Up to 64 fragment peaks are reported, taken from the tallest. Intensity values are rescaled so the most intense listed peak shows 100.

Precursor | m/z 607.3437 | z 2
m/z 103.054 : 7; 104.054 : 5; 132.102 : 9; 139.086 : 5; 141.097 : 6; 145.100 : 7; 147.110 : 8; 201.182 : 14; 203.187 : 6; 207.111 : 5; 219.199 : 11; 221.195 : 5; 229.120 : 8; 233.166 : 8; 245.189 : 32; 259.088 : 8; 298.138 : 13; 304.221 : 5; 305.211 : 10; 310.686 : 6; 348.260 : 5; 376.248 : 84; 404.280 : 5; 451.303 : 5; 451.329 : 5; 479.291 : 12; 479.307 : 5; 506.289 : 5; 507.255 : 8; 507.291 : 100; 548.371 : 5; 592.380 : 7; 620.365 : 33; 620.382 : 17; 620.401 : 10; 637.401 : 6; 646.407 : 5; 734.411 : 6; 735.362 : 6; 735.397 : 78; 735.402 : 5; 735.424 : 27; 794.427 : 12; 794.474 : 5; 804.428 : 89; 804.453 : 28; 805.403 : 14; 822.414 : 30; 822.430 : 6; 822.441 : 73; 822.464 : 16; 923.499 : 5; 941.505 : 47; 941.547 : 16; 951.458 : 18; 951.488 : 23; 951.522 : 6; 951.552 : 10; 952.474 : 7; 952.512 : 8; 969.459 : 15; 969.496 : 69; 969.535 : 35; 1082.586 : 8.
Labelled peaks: y(1) +L at 132.102, y(2) +L at 245.189, y(4) +SF at 479.291, b(1) +(+304.21)-A at 376.248, b(2) +M at 507.291, b(3) +L at 620.382, b(4) +D at 735.402, b(5) +S at 822.430, b(6) +F at 969.496, b(7) +L at 1082.586, b(5)-H2O at 804.428, b(6)-H2O at 951.488, a(1) at 348.260, a(3) at 592.380, a(6) at 941.505, internal-LD at 229.120, immonium M at 104.054, whole tag at 305.211
Likeliest peptide: (+304.21)-AMLDSFLL
Probability: 99%
Modifications: an iTRAQ 8-plex tag on the N-terminus; Molecular formula: C49[13C]7H92N11[15N]O15S; Theoretical neutral mass: 1212.6731 Da; Precursor mass error: -0.2 ppm; Bond coverage: 7 of 7; Source protein: PsbP C-terminal domain-containing protein (Ahy_A10g047382, A0A445B2D4); Position in protein: 249-256; Organism: Arachis hypogaea; Observed mass: 1212.673 Da; Stretches of unproven order: none

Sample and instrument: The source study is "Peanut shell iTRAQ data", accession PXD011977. The material is from Arachis hypogaea. Sample details: run type: fraction series; material: shell; extract: high-pH reversed-phase peptide fraction; itraq channels: mixed treatment conditions. Digested with trypsin. Spectrometer: TripleTOF 5600.